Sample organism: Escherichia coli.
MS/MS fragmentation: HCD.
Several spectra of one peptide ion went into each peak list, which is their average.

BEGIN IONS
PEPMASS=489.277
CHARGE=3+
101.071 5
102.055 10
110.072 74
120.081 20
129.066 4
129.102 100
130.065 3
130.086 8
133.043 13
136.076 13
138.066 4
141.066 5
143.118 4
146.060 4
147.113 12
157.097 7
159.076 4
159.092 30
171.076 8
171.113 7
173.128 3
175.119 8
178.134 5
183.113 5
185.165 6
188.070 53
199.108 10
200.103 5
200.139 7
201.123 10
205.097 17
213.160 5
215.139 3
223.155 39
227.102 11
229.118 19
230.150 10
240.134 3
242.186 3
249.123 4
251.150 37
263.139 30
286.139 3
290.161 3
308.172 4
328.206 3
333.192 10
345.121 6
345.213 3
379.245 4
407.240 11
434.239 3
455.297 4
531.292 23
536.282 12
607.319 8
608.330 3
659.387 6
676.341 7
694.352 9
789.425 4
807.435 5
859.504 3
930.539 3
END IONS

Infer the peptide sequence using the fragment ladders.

From precursor m/z 489.277 and charge 3+, the neutral mass comes to 1464.809 Da.

y series from the C-terminal end, starting value H2O + H+ (19.018):
y1 205.097: +186.079 = W
y2 333.192: +128.095 = K
y3 434.239: +101.047 = T
y4 531.292: +97.053 = P
y5 659.387: +128.095 = K
y7 859.504: +200.117 = maybe L/I + S, or T + V; order not shown
y8 930.539: +71.035 = A
What remains between the final y ion and the whole peptide (MH+)? 535.28 = a stretch of undetermined residues

b series | from N-terminus | start H+ (1.007):
b2 251.150: +250.143 = maybe H + L/I; order not shown
b3 308.172: +57.022 = G
b4 407.240: +99.068 = V
b5 536.282: +129.042 = E
b6 607.319: +71.037 = A
b7 694.352: +87.033 = S
b8 807.435: +113.083 = L/I

Reading, N- to C-terminus: (250.143 Da)GVEASLKPTKW (unresolved stretches are given as masses). Mass does not tell L from I, so L stands for either.

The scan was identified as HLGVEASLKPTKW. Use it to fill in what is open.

250.143 Da is HL, whose residues add up to 250.143.
Its calculated mass is 1464.809 Da, and the precursor gives 1464.809.

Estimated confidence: near certain, 99%
Marked peaks:
- Imm-E, 102.055
- Imm-H, 110.072
- internal-GV-CO, 129.102
- internal-AS-H2O, 141.066
- internal-LG-CO, 143.118
- internal-GV, 157.097
- internal-AS, 159.076
- Imm-W, 159.092
- internal-LG, 171.113
- internal-SL-CO, 173.128
- internal-SL-H2O, 183.113
- internal-PT, 199.108
- internal-SL, 201.123
- y1, 205.097
- a2, 223.155
- internal-VE, 229.118
- internal-TK, 230.150
- internal-LK, 242.186
- b2, 251.150
- internal-GVE, 286.139
- b3-H2O, 290.161
- b3, 308.172
- y2, 333.192
- a4, 379.245
- b4, 407.240
- y3, 434.239
- internal-KPTK, 455.297
- y4, 531.292
- b5, 536.282
- b6, 607.319
- b6 13C, 608.330
- y5, 659.387
- b7-H2O, 676.341
- b7, 694.352
- b8-H2O, 789.425
- b8, 807.435
- y7, 859.504
- y8, 930.539